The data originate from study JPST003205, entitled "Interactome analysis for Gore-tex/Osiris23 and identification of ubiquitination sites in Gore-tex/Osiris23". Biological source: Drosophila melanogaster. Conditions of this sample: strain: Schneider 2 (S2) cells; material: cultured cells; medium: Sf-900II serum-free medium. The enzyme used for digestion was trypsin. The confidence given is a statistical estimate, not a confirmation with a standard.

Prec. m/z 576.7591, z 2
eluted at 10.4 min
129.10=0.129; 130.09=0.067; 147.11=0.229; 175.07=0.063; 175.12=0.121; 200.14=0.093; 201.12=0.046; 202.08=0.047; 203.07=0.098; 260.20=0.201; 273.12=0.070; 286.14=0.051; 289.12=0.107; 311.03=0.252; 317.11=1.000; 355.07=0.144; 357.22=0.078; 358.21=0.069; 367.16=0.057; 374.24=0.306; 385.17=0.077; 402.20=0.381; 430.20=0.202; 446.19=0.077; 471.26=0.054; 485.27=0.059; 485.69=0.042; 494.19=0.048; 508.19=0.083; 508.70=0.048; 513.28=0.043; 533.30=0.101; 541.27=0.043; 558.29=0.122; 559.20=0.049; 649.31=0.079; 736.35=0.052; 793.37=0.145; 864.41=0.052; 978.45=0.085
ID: SSGGAGSGSGDSVK (90%)
Formula: C43H73N15O22; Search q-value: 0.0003; Organism: Drosophila melanogaster
Peak labels: 129.10 y(1)-H2O | 130.09 y(1)-NH3 | 147.11 y(1) | 175.07 b(2) | 289.12 b(4) | 649.31 y(7) | 736.35 y(8) | 793.37 y(9) | 864.41 y(10) | 978.45 y(12)